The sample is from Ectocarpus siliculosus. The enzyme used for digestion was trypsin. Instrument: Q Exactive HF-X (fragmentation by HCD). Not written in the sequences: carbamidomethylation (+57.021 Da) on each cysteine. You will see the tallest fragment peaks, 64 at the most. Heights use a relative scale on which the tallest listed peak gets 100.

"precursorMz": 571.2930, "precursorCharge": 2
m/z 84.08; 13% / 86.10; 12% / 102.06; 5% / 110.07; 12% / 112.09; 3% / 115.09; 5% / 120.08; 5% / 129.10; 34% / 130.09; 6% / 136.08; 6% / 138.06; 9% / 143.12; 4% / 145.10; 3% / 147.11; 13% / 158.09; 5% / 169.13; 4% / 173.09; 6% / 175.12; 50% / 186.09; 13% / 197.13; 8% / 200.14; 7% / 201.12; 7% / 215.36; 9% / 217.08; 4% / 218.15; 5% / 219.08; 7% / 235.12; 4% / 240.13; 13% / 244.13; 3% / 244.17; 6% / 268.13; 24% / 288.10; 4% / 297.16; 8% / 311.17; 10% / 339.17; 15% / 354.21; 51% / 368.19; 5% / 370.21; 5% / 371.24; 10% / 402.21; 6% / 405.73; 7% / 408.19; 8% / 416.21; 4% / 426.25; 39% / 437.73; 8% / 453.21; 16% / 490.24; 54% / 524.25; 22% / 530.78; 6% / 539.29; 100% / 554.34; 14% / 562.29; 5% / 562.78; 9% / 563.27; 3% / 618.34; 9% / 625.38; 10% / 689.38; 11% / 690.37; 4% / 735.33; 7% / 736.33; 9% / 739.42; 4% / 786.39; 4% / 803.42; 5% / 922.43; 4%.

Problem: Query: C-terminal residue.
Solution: Arginine (R)

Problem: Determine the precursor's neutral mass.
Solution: In daltons, 1140.571, from (m/z − 1.00728) × 2.

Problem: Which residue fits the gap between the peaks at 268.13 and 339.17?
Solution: Here the gap is 71.04, a match for alanine (A) with its residue mass of 71.04.

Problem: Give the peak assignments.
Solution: 84.08 = imm. K-NH3; 112.09 = imm. R-NH3; 158.09 = y1-NH3; 175.12 = y1; 240.13 = a3; 268.13 = b3; 311.17 = a4; 339.17 = b4; 370.21 = y7-CH4SO^2; 402.21 = y7^2; 405.73 = y8-CH4SO^2; 426.25 = y4-CH4SO; 437.73 = y8^2; 453.21 = b5; 490.24 = y4; 524.25 = b6; 539.29 = p-CH4SO^2; 554.34 = y5-CH4SO; 562.29 = p-H2O^2; 562.78 = p-NH3^2; 618.34 = y5; 625.38 = y6-CH4SO; 689.38 = y6; 739.42 = y7-CH4SO; 786.39 = y7-NH3; 803.42 = y7

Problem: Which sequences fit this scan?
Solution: {"(-17.03)-QGVANAKPAM(+15.99)R": "very strong"}

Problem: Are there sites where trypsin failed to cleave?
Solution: No.

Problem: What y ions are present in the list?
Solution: y1, y4, y5, y6, y7 and y8.

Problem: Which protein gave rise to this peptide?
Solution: Chromatin target of PRMT1 protein C-terminal domain-containing protein (Esi_0159_0036, D7FLE1), residues 40 to 50.